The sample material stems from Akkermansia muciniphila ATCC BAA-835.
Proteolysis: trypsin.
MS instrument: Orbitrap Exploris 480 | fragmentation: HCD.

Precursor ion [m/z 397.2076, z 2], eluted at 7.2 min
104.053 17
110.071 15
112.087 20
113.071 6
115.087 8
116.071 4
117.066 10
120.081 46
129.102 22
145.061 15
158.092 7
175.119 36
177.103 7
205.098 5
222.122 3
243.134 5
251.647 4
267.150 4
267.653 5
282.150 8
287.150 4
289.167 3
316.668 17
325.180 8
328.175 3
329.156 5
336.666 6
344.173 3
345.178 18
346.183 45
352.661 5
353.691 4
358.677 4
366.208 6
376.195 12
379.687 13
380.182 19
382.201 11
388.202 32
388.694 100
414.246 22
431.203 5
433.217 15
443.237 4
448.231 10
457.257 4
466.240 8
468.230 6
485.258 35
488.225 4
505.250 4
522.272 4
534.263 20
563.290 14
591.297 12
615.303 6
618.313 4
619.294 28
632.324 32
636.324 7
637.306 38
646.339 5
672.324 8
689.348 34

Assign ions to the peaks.
175.12 [y(1)]; 346.18 [y(3)]; 251.65 [y(4)++]; 325.18 [y(5)++]; 353.69 [y(6)++]; 145.06 [b(2)]; 448.23 [b(4)]; 505.25 [b(5)]; 619.29 [b(6)]; 158.09 [y(1)-NH3]; 328.18 [y(3)-H2O]; 329.16 [y(3)-NH3]; 485.26 [y(4)-NH3]; 243.13 [y(4)-NH3++]; 632.32 [y(5)-NH3]; 316.67 [y(5)-NH3++]; 689.35 [y(6)-NH3]; 345.18 [y(6)-NH3++]; 431.20 [b(4)-NH3]; 488.23 [b(5)-NH3]; 117.07 [a(2)]; 591.30 [a(6)]; 388.20 [parent-H2O++]; 388.69 [parent-NH3++]; 177.10 [int. GF-CO]; 205.10 [int. GF]; 112.09 [immonium R-NH3]; 120.08 [immonium F]

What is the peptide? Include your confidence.
SGFRGNR - 99%